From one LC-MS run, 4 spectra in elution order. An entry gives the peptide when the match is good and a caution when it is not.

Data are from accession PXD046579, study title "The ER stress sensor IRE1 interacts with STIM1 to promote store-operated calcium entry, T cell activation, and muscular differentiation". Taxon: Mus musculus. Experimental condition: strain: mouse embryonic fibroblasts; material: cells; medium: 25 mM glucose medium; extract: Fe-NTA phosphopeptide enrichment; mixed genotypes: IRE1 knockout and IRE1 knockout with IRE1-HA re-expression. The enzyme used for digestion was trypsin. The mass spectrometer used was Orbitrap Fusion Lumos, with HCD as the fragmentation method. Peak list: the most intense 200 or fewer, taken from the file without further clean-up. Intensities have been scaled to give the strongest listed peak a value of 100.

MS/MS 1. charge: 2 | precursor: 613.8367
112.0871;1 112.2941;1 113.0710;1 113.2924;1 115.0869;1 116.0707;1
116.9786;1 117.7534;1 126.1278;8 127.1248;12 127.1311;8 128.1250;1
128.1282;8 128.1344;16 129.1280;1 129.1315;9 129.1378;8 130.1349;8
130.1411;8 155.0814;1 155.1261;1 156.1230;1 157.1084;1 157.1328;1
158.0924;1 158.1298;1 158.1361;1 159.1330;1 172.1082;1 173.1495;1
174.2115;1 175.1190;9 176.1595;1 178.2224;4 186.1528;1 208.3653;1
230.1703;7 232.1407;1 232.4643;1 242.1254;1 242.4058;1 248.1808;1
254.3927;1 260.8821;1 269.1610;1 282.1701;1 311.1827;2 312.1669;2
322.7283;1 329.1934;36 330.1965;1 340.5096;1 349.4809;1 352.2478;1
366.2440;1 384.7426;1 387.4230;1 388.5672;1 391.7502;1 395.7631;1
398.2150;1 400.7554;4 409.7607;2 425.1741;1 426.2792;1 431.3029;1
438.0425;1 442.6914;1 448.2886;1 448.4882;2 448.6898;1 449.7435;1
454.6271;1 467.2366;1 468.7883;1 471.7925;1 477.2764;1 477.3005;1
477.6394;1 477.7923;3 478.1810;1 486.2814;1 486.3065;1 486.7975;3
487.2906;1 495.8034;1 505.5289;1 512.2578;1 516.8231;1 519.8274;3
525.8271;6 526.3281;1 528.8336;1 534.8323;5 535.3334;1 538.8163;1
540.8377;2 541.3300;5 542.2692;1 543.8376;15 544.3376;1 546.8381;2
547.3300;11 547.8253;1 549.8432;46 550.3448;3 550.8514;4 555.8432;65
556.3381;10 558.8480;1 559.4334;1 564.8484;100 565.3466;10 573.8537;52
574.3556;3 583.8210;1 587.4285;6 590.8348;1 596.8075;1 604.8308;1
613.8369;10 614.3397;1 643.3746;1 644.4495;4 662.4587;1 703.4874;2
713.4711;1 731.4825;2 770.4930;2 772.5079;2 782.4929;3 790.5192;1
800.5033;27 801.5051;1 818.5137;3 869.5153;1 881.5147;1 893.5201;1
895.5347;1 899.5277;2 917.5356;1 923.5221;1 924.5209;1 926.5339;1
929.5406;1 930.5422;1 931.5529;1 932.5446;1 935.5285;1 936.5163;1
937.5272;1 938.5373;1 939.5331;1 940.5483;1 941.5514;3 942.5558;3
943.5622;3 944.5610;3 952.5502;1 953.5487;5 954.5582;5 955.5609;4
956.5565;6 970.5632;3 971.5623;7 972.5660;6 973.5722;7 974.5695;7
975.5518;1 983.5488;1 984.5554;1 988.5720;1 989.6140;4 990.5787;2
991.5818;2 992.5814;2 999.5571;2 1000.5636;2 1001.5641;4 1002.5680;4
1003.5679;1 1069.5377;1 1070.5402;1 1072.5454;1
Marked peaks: 564.85 prec-H3PO4^2, 329.19 y3, 800.50 b4-H3PO4, 128.13 tag reporter, 127.12 tag reporter, 613.84 prec^2, 565.35 prec-H3PO4^2 13C, 175.12 y1, 129.13 tag reporter, 130.13 tag reporter, 129.14 tag reporter, 127.13 tag reporter, 130.14 tag reporter, 126.13 tag reporter, 128.13 tag reporter, 230.17 whole tag, 587.43 b1, 400.76 b4-H3PO4^2, 644.45 b2, 477.79 b6-H3PO4^2, 312.17 y3-NH3, 703.49 a3, 731.48 b3, 311.18 y3-H2O, 559.43 a1, 158.09 y1-NH3, 713.47 b3-H2O, 398.22 y4-H3PO4, 542.27 y6-H3PO4, 330.20 y3 13C, 604.83 prec-H2O^2, 112.09 imm(R-NH3), 801.51 b4-H3PO4 13C, 232.14 y2, 157.11 y1-H2O, 478.18 y4-H2O, 128.13 tag reporter, 614.34 prec^2 13C, 129.13 tag reporter, 449.74 b4^2
Candidates:
1. [TMT6plex]-K[TMT6plex]GSS[Phospho]PGR - 99%
Calculated monoisotopic mass: 1225.6586 Da
Precursor mass error: +0.2 ppm
Explained intensity: 45%
Bond coverage: 6 of 6
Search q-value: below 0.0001
Stretches of unproven order: none

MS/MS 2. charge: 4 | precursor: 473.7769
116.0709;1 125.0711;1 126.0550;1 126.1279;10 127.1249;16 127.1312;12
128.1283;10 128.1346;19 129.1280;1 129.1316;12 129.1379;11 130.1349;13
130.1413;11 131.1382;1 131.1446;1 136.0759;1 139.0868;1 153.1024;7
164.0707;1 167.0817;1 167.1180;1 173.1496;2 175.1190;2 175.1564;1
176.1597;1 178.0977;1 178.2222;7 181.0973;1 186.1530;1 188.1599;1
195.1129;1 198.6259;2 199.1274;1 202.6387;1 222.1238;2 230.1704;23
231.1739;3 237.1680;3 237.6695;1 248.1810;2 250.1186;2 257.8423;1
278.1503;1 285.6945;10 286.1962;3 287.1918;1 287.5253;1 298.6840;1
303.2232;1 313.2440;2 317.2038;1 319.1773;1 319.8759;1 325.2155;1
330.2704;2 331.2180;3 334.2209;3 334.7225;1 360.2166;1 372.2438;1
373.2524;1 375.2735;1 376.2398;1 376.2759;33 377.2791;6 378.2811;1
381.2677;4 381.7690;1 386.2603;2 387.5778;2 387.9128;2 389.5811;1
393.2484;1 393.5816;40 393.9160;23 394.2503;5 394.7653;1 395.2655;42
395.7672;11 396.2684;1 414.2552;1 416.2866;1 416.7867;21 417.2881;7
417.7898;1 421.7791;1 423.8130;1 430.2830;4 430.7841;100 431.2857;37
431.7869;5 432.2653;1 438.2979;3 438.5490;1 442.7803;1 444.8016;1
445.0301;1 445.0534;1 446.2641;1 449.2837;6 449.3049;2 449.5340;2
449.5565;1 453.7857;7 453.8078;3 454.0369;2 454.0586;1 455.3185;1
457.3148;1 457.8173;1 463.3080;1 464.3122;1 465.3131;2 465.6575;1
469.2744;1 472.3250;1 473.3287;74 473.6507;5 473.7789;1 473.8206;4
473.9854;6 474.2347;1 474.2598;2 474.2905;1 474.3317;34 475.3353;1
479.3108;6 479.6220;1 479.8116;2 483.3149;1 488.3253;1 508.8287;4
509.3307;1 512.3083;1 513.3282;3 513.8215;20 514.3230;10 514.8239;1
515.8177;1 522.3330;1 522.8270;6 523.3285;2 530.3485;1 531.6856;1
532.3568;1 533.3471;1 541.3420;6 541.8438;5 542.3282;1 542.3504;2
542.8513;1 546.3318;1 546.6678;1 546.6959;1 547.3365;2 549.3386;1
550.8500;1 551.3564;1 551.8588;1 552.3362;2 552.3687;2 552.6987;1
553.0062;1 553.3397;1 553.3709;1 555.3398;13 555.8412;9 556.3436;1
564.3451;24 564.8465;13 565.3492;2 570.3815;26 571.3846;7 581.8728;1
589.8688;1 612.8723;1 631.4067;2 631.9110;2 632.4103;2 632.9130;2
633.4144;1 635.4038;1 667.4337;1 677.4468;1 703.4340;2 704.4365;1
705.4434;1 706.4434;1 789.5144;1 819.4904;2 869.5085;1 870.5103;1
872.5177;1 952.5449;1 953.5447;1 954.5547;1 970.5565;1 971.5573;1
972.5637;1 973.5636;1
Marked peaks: 430.78 b4^2, 395.27 b3^2, 431.29 b4^2 13C, 376.28 y1, 570.38 y3, 564.35 b7-H3PO4^2, 230.17 whole tag, 513.82 b6-H2O^2, 128.13 tag reporter, 127.12 tag reporter, 130.13 tag reporter, 564.85 b7-H3PO4^2 13C, 129.13 tag reporter, 127.13 tag reporter, 129.14 tag reporter, 130.14 tag reporter, 395.77 b3^2 13C, 126.13 tag reporter, 514.32 b6-H2O^2 13C, 285.69 y3^2, 128.13 tag reporter, 571.38 y3 13C, 522.83 b6^2, 449.28 prec-H3PO4^4, 377.28 y1 13C, 479.31 b5^2, 431.79 b4^2 13C2, 237.17 y2^2, 334.22 y4^2, 331.22 b1, 286.20 y3^2 13C, 231.17 whole tag 13C, 523.33 b6^2 13C, 479.81 b5^2 13C, 552.37 y3-H2O, 565.35 b7-H3PO4^2 13C2, 386.26 b3-H2O^2, 449.53 prec-H3PO4^4 13C, 514.82 b6-H2O^2 13C2, 473.78 prec^4, 396.27 b3^2 13C2, 421.78 b4-H2O^2, 667.43 y4, 432.27 b2, 195.11 int PP, 334.72 y4^2 13C, 131.14 tag reporter, 167.12 int PP-CO, 237.67 y2^2 13C, 414.26 b2-H2O, 303.22 a1, 455.32 y2-H2O, 469.27 prec-H2O^4, 530.35 int TK[TMT6plex]A, 129.13 tag reporter, 378.28 y1 13C2, 131.14 tag reporter, 612.87 b8-H3PO4^2
Candidates:
1. [TMT6plex]-TTK[TMT6plex]APST[Phospho]PPPK[TMT6plex] - 70%
2. [TMT6plex]-TTK[TMT6plex]APS[Phospho]TPPPK[TMT6plex] - 25%

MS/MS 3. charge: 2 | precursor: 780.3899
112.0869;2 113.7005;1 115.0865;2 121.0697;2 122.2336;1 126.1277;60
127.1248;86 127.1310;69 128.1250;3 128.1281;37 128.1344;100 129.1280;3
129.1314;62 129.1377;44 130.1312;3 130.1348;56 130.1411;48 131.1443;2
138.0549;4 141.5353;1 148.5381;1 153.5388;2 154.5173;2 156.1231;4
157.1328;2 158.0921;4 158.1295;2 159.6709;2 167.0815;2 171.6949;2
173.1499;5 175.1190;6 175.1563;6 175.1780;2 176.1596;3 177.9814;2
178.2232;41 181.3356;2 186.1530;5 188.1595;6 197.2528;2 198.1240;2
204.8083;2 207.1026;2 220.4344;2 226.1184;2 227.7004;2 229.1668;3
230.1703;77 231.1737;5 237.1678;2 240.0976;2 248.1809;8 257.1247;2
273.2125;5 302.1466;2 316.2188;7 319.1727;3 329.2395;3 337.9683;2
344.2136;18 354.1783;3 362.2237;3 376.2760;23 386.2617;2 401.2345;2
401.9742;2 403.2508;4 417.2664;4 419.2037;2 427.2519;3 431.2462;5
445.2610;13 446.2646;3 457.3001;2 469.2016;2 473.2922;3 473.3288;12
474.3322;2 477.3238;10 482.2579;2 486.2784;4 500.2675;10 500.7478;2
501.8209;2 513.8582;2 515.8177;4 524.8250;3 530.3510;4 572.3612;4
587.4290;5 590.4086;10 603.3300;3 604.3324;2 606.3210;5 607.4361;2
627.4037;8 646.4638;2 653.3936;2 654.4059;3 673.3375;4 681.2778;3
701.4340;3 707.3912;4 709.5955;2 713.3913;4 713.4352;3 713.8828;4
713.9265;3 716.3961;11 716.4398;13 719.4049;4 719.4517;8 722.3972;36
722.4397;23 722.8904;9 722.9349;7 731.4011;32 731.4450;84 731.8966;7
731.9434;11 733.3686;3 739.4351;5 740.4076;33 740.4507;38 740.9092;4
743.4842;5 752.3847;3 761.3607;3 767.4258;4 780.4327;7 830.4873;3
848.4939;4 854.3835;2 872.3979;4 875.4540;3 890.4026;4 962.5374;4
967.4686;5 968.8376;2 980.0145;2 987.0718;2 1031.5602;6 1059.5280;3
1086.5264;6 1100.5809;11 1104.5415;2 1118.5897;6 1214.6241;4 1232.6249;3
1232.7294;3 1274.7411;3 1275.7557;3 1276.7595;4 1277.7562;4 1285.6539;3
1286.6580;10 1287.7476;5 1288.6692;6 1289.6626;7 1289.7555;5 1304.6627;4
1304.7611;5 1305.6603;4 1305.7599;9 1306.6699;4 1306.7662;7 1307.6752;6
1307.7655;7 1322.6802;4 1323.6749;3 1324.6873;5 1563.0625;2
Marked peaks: 128.13 tag reporter, 127.12 tag reporter, 230.17 whole tag, 127.13 tag reporter, 129.13 tag reporter, 126.13 tag reporter, 130.13 tag reporter, 130.14 tag reporter, 129.14 tag reporter, 128.13 tag reporter, 731.40 prec-H3PO4^2, 376.28 y1, 344.21 b1, 477.32 y2, 500.27 b3-H3PO4, 590.41 y3, 719.45 y4, 731.90 prec-H3PO4^2 13C, 316.22 a1, 1118.59 y8-H3PO4, 1086.53 b8-H3PO4, 1031.56 y7-H3PO4, 231.17 whole tag 13C, 431.25 b2, 403.25 a2, 962.54 y6, 872.40 b6-H3PO4, 848.49 y5, 129.13 tag reporter, 830.49 y5-H2O, 701.43 y4-H2O, 130.13 tag reporter, 128.13 tag reporter, 131.14 tag reporter
Candidates:
1. [TMT6plex]-NSS[Phospho]NEELTK[TMT6plex] - 99%
Calculated monoisotopic mass: 1558.7646 Da
Precursor mass error: +0.4 ppm
Explained intensity: 52%
Bond coverage: 8 of 8
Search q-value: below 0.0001
Stretches of unproven order: none

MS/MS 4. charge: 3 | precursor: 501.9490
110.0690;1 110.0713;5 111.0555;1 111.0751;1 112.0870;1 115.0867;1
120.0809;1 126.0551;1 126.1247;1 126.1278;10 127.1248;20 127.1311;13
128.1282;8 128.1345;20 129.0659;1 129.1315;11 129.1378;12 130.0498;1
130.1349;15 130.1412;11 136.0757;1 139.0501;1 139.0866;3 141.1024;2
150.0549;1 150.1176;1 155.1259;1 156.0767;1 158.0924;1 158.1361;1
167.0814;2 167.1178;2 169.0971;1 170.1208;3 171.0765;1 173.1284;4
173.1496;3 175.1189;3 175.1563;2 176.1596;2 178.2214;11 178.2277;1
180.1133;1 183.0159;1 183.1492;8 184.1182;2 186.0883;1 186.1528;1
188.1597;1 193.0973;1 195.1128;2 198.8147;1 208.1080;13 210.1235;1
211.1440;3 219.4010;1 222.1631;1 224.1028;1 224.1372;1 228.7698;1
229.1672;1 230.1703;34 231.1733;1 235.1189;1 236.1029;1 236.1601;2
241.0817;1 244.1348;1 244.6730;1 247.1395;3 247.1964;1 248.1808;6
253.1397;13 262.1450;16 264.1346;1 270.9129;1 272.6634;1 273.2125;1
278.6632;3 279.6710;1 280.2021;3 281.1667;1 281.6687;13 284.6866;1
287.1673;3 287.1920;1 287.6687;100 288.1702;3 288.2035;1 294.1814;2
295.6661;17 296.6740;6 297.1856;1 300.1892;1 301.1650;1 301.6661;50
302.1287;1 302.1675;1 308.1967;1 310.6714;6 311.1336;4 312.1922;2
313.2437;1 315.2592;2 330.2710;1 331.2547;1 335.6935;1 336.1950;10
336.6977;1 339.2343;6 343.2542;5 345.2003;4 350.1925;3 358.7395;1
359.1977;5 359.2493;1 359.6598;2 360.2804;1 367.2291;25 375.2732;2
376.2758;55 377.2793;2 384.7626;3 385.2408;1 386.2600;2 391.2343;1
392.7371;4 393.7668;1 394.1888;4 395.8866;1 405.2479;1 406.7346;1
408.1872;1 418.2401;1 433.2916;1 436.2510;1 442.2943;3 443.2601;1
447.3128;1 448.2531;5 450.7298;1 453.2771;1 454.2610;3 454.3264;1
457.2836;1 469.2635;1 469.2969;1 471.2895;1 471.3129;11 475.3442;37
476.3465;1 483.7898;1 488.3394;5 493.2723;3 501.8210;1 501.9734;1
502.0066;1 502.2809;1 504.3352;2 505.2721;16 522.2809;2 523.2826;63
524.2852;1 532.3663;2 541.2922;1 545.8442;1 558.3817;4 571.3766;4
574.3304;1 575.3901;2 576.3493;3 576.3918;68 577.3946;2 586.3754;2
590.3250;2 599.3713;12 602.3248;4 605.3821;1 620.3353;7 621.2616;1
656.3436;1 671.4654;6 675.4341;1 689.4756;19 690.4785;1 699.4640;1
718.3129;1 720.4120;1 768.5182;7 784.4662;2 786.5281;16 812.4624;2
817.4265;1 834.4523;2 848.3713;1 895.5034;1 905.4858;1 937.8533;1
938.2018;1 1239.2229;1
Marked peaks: 576.39 y3, 523.28 b3-H3PO4, 376.28 y1, 475.34 y2, 230.17 whole tag, 367.23 b1, 128.13 tag reporter, 127.12 tag reporter, 689.48 y4, 786.53 y5, 262.15 b3-H3PO4^2, 130.13 tag reporter, 127.13 tag reporter, 129.14 tag reporter, 129.13 tag reporter, 130.14 tag reporter, 126.13 tag reporter, 128.13 tag reporter, 183.15 int PL-CO, 620.34 b4-H3PO4, 768.52 y5-H2O, 339.23 a1, 310.67 b4-H3PO4^2, 671.47 y4-H2O, 359.20 b5-H3PO4^2, 110.07 imm(H), 558.38 y3-H2O, 311.13 b3^2, 442.29 y6^2, 211.14 int PL, 454.26 b2, 384.76 y5-H2O^2, 184.12 b1^2, 577.39 y3 13C, 294.18 int PLT-H2O, 359.66 b4^2, 195.11 int PP, 167.12 int PP-CO, 312.19 int PLT, 377.28 y1 13C, 436.25 b2-H2O, 359.25 y1-NH3, 524.29 b3-H3PO4 13C, 302.13 b3-H2O^2, 718.31 b4, 231.17 whole tag 13C, 476.35 y2 13C, 433.29 y6-H2O^2, 126.12 tag reporter, 408.19 b5^2, 393.77 y5^2, 690.48 y4 13C, 308.20 int PPL, 621.26 b3, 111.08 imm(H) 13C
Candidates:
1. [TMT6plex]-HSS[Phospho]PPLTVK[TMT6plex] - 95%
Calculated monoisotopic mass: 1502.8264 Da
Precursor mass error: -0.8 ppm
Explained intensity: 54%
Bond coverage: 8 of 8
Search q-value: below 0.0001
Stretches of unproven order: none